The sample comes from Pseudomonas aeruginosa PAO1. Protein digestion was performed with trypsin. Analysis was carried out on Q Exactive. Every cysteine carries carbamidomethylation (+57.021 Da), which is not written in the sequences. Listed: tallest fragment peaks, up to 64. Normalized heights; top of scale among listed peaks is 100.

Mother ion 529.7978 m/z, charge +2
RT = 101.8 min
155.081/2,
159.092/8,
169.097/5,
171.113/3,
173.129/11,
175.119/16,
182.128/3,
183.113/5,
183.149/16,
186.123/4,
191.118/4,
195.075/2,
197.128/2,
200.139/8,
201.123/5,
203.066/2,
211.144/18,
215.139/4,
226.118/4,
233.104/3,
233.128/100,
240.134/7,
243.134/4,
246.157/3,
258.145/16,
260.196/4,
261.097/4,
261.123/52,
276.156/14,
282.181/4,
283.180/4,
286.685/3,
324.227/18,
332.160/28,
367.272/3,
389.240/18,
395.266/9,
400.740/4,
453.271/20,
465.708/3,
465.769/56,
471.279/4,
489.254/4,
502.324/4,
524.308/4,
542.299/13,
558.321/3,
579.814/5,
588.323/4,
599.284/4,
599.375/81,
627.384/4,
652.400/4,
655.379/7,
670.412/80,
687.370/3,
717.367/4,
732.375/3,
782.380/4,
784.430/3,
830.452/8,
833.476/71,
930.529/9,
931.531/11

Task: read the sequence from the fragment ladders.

For precursor m/z 529.7978 and charge 2+: neutral mass 1057.581 Da.

y series, C-terminal end first, starting from the mass of water plus a proton (19.018):
y2 276.156: +257.138 = perhaps E + K, or R + T (order unknown)
y3 389.240: +113.084 = L/I
y4 502.324: +113.084 = L/I
y5 599.375: +97.051 = P
y6 670.412: +71.037 = A
y7 833.476: +163.064 = Y
y8 930.529: +97.053 = P
Last y -> MH+ (whole peptide): 128.06 = perhaps Q, or A + G (order unknown)

Together the steps give {128.06}PYAPLL{257.138}, with each open stretch written as its mass. L is written for L/I.

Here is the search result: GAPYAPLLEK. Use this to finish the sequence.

128.06 Da is GA, whose residues add up to 128.059.
257.138 Da is EK, whose residues add up to 257.138.
Its calculated mass is 1057.581 Da, and the precursor gives 1057.581.

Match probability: 0.99
Labelled peaks: {"169.097": "int. AP", "183.149": "int. PL-CO", "211.144": "int. PL", "215.139": "int. LE-CO", "226.118": "b3", "233.128": "int. PY-CO", "243.134": "int. LE", "258.145": "y2-H2O", "261.123": "int. PY", "276.156": "y2", "282.181": "int. APL", "324.227": "int. PLL", "332.160": "int. APY", "389.240": "y3", "395.266": "int. APLL", "453.271": "int. PLLE", "465.769": "y8 2+", "502.324": "y4", "542.299": "int. PYAPL", "599.375": "y5", "652.400": "y6-H2O", "655.379": "int. PYAPLL", "670.412": "y6", "833.476": "y7", "930.529": "y8"}